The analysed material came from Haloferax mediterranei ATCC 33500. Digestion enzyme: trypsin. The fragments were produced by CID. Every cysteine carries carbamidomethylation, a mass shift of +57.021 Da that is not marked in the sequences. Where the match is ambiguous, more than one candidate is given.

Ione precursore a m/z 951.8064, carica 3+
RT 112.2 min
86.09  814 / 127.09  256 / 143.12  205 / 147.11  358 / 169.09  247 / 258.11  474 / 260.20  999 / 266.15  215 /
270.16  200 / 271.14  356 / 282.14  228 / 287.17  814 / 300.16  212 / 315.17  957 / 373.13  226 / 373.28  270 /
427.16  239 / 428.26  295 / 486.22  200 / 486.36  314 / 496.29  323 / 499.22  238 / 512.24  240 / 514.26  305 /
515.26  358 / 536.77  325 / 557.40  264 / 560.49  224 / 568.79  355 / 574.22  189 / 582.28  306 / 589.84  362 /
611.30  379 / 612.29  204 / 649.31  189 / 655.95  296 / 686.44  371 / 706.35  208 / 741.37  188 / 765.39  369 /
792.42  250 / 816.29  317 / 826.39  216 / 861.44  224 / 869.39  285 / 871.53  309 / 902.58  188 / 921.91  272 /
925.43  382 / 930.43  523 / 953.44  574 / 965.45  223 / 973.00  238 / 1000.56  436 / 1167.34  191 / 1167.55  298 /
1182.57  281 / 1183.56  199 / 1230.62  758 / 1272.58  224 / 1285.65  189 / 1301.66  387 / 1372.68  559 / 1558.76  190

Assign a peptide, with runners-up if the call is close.
1. GSGLPADDIVEQIDAAADDENAEALLLK (0.99)

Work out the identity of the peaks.
147.11 y1 | 260.20 y2 | 373.28 y3 | 486.36 y4 | 557.40 y5 | 686.44 y6 | 871.53 y8 | 1000.56 y9 | 1230.62 y11 | 1301.66 y12 | 1372.68 y13 | 1558.76 y15 | 315.17 b4 | 826.39 b9 | 1182.57 b12 | 287.17 a4 | 258.11 internal DAA | 486.22 internal EQID | 611.30 internal PADDIV | 86.09 imm L/I